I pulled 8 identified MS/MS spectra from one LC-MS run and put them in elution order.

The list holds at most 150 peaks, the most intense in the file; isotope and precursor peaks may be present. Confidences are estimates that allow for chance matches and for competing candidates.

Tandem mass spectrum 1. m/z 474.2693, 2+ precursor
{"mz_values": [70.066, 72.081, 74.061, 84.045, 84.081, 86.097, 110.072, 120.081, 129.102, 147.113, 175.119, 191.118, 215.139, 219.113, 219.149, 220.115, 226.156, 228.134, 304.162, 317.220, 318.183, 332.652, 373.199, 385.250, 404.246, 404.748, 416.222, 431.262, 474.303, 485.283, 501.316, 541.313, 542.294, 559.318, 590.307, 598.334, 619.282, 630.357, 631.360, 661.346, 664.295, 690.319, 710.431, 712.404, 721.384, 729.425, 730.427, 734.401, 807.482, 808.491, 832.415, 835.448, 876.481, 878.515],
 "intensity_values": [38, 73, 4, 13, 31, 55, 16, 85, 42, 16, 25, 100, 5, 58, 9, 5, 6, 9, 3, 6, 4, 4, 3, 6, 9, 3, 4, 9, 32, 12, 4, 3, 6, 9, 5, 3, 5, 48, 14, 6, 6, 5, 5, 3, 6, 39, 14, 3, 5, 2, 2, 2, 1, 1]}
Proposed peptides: {"AFVAQNGLK": 0.99}
Ion assignments:
- 147.113: y1
- 317.220: y3
- 431.262: y4
- 559.318: y5
- 630.357: y6
- 729.425: y7
- 219.113: b2
- 318.183: b3
- 129.102: y1-H2O
- 542.294: y5-NH3
- 712.404: y7-NH3
- 191.118: a2
- 72.081: immonium V
- 84.045: immonium Q-NH3
- 84.081: immonium K-NH3
- 86.097: immonium L/I
- 120.081: immonium F
- 220.115: b2 13C
- 631.360: y6 13C
- 730.427: y7 13C

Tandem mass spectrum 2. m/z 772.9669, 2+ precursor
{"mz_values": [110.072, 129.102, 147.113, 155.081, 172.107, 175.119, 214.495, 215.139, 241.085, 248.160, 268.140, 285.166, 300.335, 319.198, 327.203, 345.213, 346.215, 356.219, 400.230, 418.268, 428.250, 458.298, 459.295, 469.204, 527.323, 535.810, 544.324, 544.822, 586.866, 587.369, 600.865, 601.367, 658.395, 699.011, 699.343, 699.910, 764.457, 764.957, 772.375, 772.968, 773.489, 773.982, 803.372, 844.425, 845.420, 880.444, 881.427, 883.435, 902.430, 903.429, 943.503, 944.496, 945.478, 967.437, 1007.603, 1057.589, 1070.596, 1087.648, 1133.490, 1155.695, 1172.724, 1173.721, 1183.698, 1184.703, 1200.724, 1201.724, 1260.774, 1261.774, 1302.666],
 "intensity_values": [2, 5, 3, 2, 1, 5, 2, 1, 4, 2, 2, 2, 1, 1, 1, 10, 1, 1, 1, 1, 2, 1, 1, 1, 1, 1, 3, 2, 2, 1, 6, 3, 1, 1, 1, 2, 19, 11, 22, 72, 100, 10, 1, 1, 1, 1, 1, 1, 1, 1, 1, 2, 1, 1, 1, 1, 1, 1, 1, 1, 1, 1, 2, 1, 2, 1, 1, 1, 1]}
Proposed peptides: {"QRPRPEPLIIPTK": 0.99}
Ion assignments:
- 147.113: y1
- 248.160: y2
- 345.213: y3
- 458.298: y4
- 1007.603: y9
- 1260.774: y11
- 285.166: b2
- 1087.648: b9
- 544.324: b9(2+)
- 1200.724: b10
- 600.865: b10(2+)
- 699.910: b12(2+)
- 129.102: y1-H2O
- 327.203: y3-H2O
- 268.140: b2-NH3
- 1070.596: b9-NH3
- 535.810: b9-NH3(2+)
- 1183.698: b10-NH3
- 1172.724: a10
- 764.457: prec-NH3(2+)
- 772.968: prec(2+)
- 346.215: y3 13C
- 544.822: b9(2+) 13C
- 601.367: b10(2+) 13C
- 764.957: prec-NH3(2+) 13C
- 1173.721: a10 13C
- 1184.703: b10-NH3 13C
- 1201.724: b10 13C
- 1261.774: y11 13C

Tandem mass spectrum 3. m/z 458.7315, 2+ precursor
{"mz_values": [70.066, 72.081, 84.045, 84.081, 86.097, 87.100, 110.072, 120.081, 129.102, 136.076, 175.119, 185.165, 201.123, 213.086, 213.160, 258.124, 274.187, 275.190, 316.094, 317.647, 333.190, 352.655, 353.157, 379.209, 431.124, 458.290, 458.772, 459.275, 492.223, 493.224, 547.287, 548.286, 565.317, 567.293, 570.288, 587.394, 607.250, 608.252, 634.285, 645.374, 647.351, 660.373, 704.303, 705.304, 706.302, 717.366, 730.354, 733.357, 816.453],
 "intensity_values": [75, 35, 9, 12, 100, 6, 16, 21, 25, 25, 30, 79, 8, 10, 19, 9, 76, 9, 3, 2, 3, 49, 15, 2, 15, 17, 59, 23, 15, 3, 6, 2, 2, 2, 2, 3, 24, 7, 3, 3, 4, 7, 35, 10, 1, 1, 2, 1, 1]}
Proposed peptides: {"LVPDCDVR": 0.99}
Ion assignments:
- 175.119: y1
- 274.187: y2
- 492.223: y4
- 607.250: y5
- 704.303: y6
- 352.655: y6(2+)
- 213.160: b2
- 185.165: a2
- 213.086: int PD
- 316.094: int PDC
- 431.124: int PDCD
- 70.066: immonium P
- 72.081: immonium V
- 86.097: immonium L/I
- 87.100: immonium L/I 13C
- 275.190: y2 13C
- 353.157: y6(2+) 13C
- 493.224: y4 13C
- 608.252: y5 13C
- 705.304: y6 13C
- 706.302: y6 13C2

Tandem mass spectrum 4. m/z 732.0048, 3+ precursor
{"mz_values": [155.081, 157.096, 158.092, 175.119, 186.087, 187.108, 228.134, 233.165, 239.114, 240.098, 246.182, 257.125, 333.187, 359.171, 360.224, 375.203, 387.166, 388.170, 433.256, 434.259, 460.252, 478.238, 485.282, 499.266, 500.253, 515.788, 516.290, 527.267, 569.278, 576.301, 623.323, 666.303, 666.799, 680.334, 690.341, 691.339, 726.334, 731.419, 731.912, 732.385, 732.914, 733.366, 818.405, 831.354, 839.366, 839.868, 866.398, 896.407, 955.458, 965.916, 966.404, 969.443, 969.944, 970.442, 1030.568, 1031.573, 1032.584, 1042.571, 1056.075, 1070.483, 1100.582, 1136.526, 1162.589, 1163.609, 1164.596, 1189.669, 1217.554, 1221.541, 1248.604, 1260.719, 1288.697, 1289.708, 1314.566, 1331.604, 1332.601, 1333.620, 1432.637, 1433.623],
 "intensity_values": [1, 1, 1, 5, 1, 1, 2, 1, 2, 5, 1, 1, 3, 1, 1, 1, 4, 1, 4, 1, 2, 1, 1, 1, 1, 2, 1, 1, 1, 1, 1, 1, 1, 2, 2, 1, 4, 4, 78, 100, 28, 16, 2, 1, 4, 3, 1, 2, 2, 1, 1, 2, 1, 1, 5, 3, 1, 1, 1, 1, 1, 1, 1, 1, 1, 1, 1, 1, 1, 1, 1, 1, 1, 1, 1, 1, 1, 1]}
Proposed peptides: {"QQFLNMTNFDHQNSENVK": 0.99}
Ion assignments:
- 246.182: y2
- 360.224: y3
- 576.301: y5
- 690.341: y6
- 818.405: y7
- 955.458: y8
- 478.238: y8(2+)
- 1070.483: y9
- 1217.554: y10
- 1331.604: y11
- 666.303: y11(2+)
- 1432.637: y12
- 839.366: y14(2+)
- 969.443: y16(2+)
- 257.125: b2
- 1314.566: y11-NH3
- 239.114: b2-H2O
- 240.098: b2-NH3
- 387.166: b3-NH3
- 499.266: b4-H2O
- 500.253: b4-NH3
- 1221.541: b10-H2O
- 965.916: b16-H2O(2+)
- 966.404: b16-NH3(2+)
- 726.334: prec-NH3(3+)
- 228.134: int LN
- 375.203: int FLN
- 388.170: b3-NH3 13C
- 666.799: y11(2+) 13C
- 691.339: y6 13C
- 839.868: y14(2+) 13C
- 969.944: y16(2+) 13C
- 970.442: y16(2+) 13C2
- 1332.601: y11 13C
Probably co-isolated: YLRPPNTSLFVR, 2+, precursor 731.91. Ions: y1 175.119, b3 433.256, y9 1030.568, b9 1042.571, b11 1288.697

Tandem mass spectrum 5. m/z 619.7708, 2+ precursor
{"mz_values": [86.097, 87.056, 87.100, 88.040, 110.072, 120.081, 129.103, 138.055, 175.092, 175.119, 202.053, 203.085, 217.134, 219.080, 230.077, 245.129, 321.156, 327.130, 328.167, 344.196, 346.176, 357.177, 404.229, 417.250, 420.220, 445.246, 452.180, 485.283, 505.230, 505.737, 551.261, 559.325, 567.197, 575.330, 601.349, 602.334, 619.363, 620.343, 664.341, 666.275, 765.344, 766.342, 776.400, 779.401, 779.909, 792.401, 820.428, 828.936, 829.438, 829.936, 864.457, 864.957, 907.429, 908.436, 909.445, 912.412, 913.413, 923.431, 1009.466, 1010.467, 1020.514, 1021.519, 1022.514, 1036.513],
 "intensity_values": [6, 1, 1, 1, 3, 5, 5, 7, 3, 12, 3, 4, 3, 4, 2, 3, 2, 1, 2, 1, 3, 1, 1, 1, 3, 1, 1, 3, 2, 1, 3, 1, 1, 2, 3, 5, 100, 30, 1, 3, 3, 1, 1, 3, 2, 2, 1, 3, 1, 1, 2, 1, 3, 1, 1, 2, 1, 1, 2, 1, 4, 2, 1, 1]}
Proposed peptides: {"NDPFVVDCSDK": 0.99}
Ion assignments:
- 452.180: y4
- 666.275: y6
- 765.344: y7
- 912.412: y8
- 1009.466: y9
- 230.077: b2
- 327.130: b3
- 129.103: y1-H2O
- 87.056: a1
- 88.040: immonium D
- 120.081: immonium F
- 766.342: y7 13C
- 913.413: y8 13C
- 1010.467: y9 13C
Probably co-isolated: AM[+15.9949]LDQLMGTSR, 2+, precursor 619.80. Ions: y1 175.119, b2 219.080, y4 420.220, y5 551.261, y6 664.341, y7 792.401, y8 907.429, y9 1020.514

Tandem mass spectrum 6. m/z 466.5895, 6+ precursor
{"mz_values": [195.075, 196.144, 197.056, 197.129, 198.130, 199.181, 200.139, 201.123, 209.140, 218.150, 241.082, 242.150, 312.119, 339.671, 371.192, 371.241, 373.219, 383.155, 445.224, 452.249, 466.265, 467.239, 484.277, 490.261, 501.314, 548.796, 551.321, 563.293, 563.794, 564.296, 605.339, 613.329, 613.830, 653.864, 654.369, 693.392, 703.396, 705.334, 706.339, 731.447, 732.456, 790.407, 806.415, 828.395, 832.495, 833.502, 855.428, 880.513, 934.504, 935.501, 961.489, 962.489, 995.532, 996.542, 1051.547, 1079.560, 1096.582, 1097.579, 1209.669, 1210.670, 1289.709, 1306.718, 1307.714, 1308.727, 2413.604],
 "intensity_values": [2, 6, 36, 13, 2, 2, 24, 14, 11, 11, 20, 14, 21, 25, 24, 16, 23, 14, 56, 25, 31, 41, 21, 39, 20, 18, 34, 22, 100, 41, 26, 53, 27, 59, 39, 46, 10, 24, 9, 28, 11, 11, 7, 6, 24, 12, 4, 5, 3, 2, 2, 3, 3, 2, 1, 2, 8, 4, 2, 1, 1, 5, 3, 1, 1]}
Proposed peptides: {"QLELVEPSGWIHVPLTDNHKKPTR": 0.90}
Ion assignments:
- 373.219: y3
- 501.314: y4
- 880.513: y7
- 995.532: y8
- 1096.582: y9
- 548.796: y9(2+)
- 1209.669: y10
- 605.339: y10(2+)
- 1306.718: y11
- 653.864: y11(2+)
- 703.396: y12(2+)
- 242.150: b2
- 371.192: b3
- 484.277: b4
- 1079.560: y9-NH3
- 654.369: y11(2+) 13C
- 996.542: y8 13C
- 1097.579: y9 13C
- 1210.670: y10 13C
- 1307.714: y11 13C
- 1308.727: y11 13C2

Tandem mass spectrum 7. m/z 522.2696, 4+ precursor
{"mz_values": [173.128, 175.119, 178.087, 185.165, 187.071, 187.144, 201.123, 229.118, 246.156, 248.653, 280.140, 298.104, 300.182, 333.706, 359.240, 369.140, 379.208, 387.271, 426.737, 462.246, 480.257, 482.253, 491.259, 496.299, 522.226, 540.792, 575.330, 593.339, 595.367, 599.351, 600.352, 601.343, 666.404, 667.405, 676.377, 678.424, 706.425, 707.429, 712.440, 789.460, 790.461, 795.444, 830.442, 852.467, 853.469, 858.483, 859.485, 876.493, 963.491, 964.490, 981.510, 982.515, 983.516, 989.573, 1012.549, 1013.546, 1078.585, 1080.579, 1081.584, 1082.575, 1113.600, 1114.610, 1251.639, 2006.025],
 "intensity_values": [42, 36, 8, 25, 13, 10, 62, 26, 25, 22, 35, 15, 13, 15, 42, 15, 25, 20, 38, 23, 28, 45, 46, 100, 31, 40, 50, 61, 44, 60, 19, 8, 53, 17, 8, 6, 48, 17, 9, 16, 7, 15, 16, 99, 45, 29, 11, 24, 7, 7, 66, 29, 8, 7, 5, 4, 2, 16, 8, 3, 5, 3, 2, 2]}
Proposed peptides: {"YSMPPLFHTHYIPDIVR": 0.90}
Ion assignments:
- 175.119: y1
- 387.271: y3
- 599.351: y5
- 300.182: y5(2+)
- 712.440: y6
- 1012.549: y8
- 1113.600: y9
- 858.483: y7-NH3
- 795.444: y13-H2O(2+)
- 600.352: y5 13C
- 859.485: y7-NH3 13C
- 1013.546: y8 13C
- 1114.610: y9 13C
Probably co-isolated: AAHVTLLTSLVEGEAVHLAR, 4+, precursor 522.55. Ions: y2 246.156, b3 280.140, y3 359.240, b4 379.208, b5 480.257, y4 496.299, b6 593.339, y5 595.367, y6 666.404, b7 706.425, y8 852.467, y9 981.510, y10 1080.579

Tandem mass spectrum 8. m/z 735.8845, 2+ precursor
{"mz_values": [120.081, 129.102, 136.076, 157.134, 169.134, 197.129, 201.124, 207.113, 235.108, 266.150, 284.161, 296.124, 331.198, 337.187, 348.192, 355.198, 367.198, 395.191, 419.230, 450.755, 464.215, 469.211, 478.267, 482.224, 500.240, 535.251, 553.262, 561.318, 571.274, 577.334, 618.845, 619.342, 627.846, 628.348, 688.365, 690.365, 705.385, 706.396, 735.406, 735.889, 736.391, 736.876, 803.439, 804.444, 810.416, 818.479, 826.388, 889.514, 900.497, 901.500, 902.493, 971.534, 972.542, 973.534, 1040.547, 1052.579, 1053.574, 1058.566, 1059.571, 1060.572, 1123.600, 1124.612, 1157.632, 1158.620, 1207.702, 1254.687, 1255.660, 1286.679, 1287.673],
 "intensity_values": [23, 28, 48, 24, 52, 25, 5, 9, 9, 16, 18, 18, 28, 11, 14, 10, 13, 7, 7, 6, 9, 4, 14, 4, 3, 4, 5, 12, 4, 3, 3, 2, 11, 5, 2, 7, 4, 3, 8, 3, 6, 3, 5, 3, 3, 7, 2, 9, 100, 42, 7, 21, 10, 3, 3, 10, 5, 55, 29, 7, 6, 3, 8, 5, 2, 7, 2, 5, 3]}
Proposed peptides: {"ESPVSAPLEGLICR": 0.99}
Ion assignments:
- 561.318: y5
- 690.365: y6
- 803.439: y7
- 900.497: y8
- 450.755: y8(2+)
- 971.534: y9
- 1058.566: y10
- 1157.632: y11
- 1254.687: y12
- 627.846: y12(2+)
- 500.240: b5
- 571.274: b6
- 1040.547: y10-H2O
- 618.845: y12-H2O(2+)
- 296.124: b3-H2O
- 395.191: b4-H2O
- 482.224: b5-H2O
- 553.262: b6-H2O
- 735.889: prec(2+)
- 266.150: int SPV-H2O
- 284.161: int SPV
- 355.198: int PVSA
- 619.342: y12-H2O(2+) 13C
- 628.348: y12(2+) 13C
- 804.444: y7 13C
- 901.500: y8 13C
- 972.542: y9 13C
- 1059.571: y10 13C
- 1060.572: y10 13C2

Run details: Taxonomy: Mus musculus. The protein sample was treated with trypsin for digestion. The peptide ions were fragmented by HCD; the mass spectrometer was Q Exactive HF-X.